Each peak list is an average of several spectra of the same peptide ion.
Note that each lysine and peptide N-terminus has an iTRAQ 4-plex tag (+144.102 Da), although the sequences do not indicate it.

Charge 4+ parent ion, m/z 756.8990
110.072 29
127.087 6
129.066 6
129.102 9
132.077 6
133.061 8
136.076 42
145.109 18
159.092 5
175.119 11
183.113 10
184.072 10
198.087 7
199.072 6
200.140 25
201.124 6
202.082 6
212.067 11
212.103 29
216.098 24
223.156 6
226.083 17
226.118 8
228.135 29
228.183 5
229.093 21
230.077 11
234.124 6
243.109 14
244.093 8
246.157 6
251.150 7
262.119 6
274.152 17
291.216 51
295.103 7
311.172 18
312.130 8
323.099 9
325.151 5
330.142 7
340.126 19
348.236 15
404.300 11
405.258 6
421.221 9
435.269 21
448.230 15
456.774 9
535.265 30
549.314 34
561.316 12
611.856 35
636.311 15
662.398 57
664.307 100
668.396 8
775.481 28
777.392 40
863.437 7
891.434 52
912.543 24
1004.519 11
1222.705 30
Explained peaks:
110.072  immonium H
145.109  tag ion
184.072  internal NS-H2O
198.087  internal NT-H2O
200.140  internal IN-CO
202.082  internal NS
212.103  internal PN
216.098  internal NT
223.156  internal HI-CO
226.083  internal NE-H2O
228.135  internal IN
229.093  internal NN
234.124  internal FN-CO
243.109  internal NQ
244.093  internal NE
246.157  a1
251.150  internal HI
262.119  internal FN
274.152  b1
291.216  y1
311.172  internal PNV
312.130  internal NNT-H2O
330.142  internal NNT
348.236  y2
421.221  b2
435.269  y3
448.230  internal PNVH
456.774  y7(2+)
535.265  b3
549.314  y4
561.316  internal PNVHI
611.856  y10(2+)
636.311  a4
662.398  y5
664.307  b4
668.396  y11(2+)
775.481  y6
777.392  b5
863.437  a6
891.434  b6
912.543  y7
1004.519  b7
1222.705  y10
Best match: EFNEININQNNTNLPNVHILNSGK [high, 99%]
PTMs: only the fixed ones
Calculated monoisotopic mass: 3023.5668 Da
Share of listed intensity explained: 82%
Cleavages seen: 16 of 23
Residues whose order the peaks leave open: N8-N13, P15-V17

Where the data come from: The sample originates from Plasmodium falciparum. Frag. method: HCD.